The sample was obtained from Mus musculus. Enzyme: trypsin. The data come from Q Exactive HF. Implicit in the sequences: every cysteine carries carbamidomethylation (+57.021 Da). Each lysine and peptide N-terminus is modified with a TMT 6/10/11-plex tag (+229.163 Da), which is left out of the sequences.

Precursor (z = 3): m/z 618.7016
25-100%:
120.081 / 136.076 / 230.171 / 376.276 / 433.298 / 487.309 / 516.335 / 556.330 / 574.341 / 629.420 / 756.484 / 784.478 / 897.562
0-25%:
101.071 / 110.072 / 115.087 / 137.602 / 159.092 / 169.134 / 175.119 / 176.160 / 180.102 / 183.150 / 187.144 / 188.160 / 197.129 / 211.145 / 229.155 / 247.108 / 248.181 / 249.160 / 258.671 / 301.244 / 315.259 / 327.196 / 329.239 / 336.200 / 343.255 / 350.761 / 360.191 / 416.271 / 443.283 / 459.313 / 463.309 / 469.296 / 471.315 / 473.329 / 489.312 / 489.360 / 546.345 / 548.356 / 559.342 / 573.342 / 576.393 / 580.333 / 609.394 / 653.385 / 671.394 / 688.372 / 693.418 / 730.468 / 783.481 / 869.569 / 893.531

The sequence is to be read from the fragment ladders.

The precursor, m/z 618.7016 with charge state 3+, has neutral mass 1853.083 Da.

Reading the y ions from the C-terminus, with water plus a proton (19.018) as the start:
y1 376.276: +357.258 = K(+229.16)
y2 433.298: +57.022 = G
y3 580.333: +147.035 = M(+15.99)
y4 693.418: +113.085 = L/I
From the last y ion up to MH+: 1160.67 = a gap, left open

b series, read from the N-terminus, beginning at a proton (1.007):
b1 329.239: +328.232 = V with the terminal +229.16
b2 416.271: +87.032 = S
b3 487.309: +71.038 = A
b4 574.341: +87.032 = S
b5 671.394: +97.053 = P
b6 784.478: +113.084 = L/I
b7 897.562: +113.084 = L/I

Across the two ladders, b 897.562 to the complement of y 693.418: 264.12 = a gap (could be T + Y, in either order)

That gives VSASPLL[264.12 Da]LM[Oxidation]GK; these steps do not settle the rest. L = Leu or Ile.

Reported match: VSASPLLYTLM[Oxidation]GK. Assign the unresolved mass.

264.12 Da is YT, whose residues add up to 264.111.
Calculated mass 1853.074 Da; observed 1853.083 Da.

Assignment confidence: firm
Peak labels: y1 +K 376.276, y2 +G 433.298, y3 +M[Oxidation] 580.333, y4 +L 693.418, b1 +V 329.239, b2 +S 416.271, b3 +A 487.309, b4 +S 574.341, b5 +P 671.394, b6 +L 784.478, b7 +L 897.562, y3-CH4SO 516.335, y4-CH4SO 629.420, y5-CH4SO 730.468, y6-CH4SO 893.531, b3-H2O 469.296, b4-H2O 556.330, b5-H2O 653.385, a1 301.244, a3 459.313, a4 546.345, a6 756.484, a7 869.569, internal PL-CO 183.150, internal PL 211.145, imm. Y 136.076, intact tag 230.171